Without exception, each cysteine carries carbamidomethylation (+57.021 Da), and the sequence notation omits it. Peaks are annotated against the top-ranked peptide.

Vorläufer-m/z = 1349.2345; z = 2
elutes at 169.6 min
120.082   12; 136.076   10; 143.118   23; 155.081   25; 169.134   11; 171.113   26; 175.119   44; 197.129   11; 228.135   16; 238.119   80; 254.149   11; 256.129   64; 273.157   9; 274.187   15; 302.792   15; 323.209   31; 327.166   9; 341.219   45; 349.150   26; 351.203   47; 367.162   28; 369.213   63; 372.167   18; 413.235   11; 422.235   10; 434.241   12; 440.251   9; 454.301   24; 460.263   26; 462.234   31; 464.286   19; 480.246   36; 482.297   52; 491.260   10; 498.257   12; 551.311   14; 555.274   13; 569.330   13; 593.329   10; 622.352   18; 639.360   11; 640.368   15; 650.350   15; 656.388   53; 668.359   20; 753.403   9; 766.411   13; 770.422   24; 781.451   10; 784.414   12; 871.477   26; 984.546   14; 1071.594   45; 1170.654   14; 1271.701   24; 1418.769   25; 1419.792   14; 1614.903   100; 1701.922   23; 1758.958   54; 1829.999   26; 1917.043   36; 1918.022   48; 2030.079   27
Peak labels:
175.119  y1 +R
274.187  y2 +V
460.263  y3 +W
656.388  y5 +PV
770.422  y6 +N
871.477  y7 +T
984.546  y8 +L
1071.594  y9 +S
1170.654  y10 +V
1271.701  y11 +T
1418.769  y12 +F
1614.903  y14 +PV
1701.922  y15 +S
1758.958  y16 +G
1829.999  y17 +A
1917.043  y18 +S
2030.079  y19 +L
171.113  b2 +AV
555.274  b6
668.359  b7 +I
781.451  b8 +L
639.360  y5-NH3
753.403  y6-NH3
650.350  b7-H2O
143.118  a2
640.368  a7
155.081  int(PG)
169.134  int(PV-CO)
197.129  int(PV)
238.119  int(PGT-H2O)
256.129  int(PGT)
369.213  int(PGTI)
482.297  int(PGTIL)
569.330  int(PGTILS)
120.082  imm. F
ID: AVEPGTILSAGSPVFTVSLTNPVWVR
Est. probability: 99%
Modifications: none
Monoisotopic mass: 2696.4538 Da
Share of listed intensity explained: 65%
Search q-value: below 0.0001
From protein: HlyD-family secretion protein (PMI0618, B4ESV8)
Position in protein: 218-243
Species: Proteus mirabilis

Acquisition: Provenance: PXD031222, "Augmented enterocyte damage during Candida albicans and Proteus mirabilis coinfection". The study covers Candida albicans and Proteus mirabilis HI4320. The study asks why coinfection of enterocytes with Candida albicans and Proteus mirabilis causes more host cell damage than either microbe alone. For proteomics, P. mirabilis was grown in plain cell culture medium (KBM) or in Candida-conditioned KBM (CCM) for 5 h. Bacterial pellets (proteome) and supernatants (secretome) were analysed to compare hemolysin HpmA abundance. Experimental condition: strain: HI4320; medium: KBM cell culture medium; treatment: none (unconditioned medium); time: 5 h. Protein cleavage by trypsin. What were the spectra measured on? Q Exactive HF.